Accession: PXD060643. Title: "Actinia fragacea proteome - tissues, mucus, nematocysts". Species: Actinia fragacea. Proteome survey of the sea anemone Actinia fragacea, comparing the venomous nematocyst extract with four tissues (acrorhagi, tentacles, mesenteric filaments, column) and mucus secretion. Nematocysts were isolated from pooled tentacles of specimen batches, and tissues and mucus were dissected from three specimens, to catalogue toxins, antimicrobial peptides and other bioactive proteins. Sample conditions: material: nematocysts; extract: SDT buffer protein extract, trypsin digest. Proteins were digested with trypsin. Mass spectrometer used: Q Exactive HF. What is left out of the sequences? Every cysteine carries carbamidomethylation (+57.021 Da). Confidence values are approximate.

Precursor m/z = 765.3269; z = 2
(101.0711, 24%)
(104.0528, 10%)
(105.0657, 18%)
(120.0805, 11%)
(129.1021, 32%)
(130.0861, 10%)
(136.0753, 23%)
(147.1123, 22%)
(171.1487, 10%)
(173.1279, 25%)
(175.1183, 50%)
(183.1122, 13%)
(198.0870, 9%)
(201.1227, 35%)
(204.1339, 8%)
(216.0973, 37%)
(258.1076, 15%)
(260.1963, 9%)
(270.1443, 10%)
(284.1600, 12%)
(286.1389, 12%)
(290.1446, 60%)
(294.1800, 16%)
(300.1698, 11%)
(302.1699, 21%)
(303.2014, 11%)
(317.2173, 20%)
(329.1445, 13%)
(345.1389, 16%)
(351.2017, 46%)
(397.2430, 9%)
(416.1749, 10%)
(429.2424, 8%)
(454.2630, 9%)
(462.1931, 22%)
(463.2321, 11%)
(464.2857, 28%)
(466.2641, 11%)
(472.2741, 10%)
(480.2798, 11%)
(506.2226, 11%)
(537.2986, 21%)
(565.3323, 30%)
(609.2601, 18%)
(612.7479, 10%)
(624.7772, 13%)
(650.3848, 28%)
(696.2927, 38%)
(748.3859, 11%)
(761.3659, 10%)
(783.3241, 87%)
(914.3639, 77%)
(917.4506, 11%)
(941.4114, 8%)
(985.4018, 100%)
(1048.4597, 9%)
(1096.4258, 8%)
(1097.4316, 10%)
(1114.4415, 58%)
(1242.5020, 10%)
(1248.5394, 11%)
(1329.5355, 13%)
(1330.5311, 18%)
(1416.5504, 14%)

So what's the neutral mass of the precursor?
Evaluating 2 × (m/z − 1.00728) gives 1528.639 Da.

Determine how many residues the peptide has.
Residues: 14.

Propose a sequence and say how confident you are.
LSSQEAMSSFGDDR
Conf.: 99%

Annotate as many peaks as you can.
immonium Q (101.0711); immonium M (104.0528); immonium F (120.0805); a2 (173.1279); y1 (175.1183); b2-18 (183.1122); SQ-18 internal (198.0870); b2 (201.1227); SQ internal (216.0973); QE internal (258.1076); b3-18 (270.1443); y2 (290.1446); QEA internal (329.1445); SQE internal (345.1389); SQEA internal (416.1749); y4 (462.1931); y5 (609.2601); y11-18^2 (612.7479); y6 (696.2927); y7 (783.3241); y8 (914.3639); y9 (985.4018); y10-18 (1096.4258); y10-18 13C (1097.4316); y10 (1114.4415); y11 (1242.5020); y12 (1329.5355); y12 13C (1330.5311)

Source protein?
Propionyl-CoA carboxylase alpha chain, mitochondrial (LOC116286391, A0A6P8GWY6, Actinia tenebrosa), residues 228 to 241.